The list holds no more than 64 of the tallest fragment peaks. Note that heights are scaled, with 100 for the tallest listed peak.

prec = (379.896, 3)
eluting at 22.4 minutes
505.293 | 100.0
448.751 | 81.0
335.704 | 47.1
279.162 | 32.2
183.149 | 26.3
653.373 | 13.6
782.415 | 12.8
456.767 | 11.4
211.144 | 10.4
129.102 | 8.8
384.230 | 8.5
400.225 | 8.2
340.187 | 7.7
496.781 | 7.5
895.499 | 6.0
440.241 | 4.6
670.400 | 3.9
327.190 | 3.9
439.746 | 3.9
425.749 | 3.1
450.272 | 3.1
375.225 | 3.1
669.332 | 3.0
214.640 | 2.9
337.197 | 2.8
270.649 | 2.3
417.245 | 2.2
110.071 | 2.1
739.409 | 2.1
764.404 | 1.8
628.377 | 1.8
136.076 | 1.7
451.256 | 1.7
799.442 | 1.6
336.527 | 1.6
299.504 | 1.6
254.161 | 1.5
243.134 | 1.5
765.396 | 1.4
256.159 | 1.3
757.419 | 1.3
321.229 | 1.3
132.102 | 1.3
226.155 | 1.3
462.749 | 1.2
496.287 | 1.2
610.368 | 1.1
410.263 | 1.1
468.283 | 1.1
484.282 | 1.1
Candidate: KPIEPRREL, high, 99%
Molecular formula: C50H88N16O14; Theoretical neutral mass: 1136.6666 Da; Matched intensity: 62%; Cleavages seen: 6 of 8; Protein: Hematopoietic SH2 domain-containing protein (HSH2D, Q96JZ2); Species: Homo sapiens; Neutral mass: 1136.666 Da; Residues the ladder does not order: P5-R6, R7-E8
Fragment assignments: 132.102 [y1], 417.245 [y3], 670.400 [y5], 335.704 [y5++], 799.442 [y6], 400.225 [y6++], 456.767 [y7++], 505.293 [y8++], 337.197 [y8+++], 226.155 [b2], 468.283 [b4], 243.134 [y2-H2O], 653.373 [y5-NH3], 327.190 [y5-NH3++], 782.415 [y6-NH3], 895.499 [y7-NH3], 496.287 [y8-H2O++], 496.781 [y8-NH3++], 321.229 [b3-H2O], 450.272 [b4-H2O], 451.256 [b4-NH3], 183.149 [PI-CO internal], 211.144 [PI internal], 254.161 [PR internal], 340.187 [PIE internal], 410.263 [PRR internal]

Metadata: organism=Homo sapiens. The study asks whether HLA class I presents immunogenic cryptic peptides from noncoding genomic regions in ovarian cancer. HLA-I immunopeptidomics combined with RNA sequencing was applied to five metastatic ovarian tumors, and prioritized cryptic peptides were tested for stimulation of autologous CD8+ T cells. Conditions of this sample: clinical group: metastatic ovarian cancer; extract: HLA class I immunopeptidome. Protease digestion: not performed. MS/MS on Orbitrap Eclipse, fragmentation by HCD.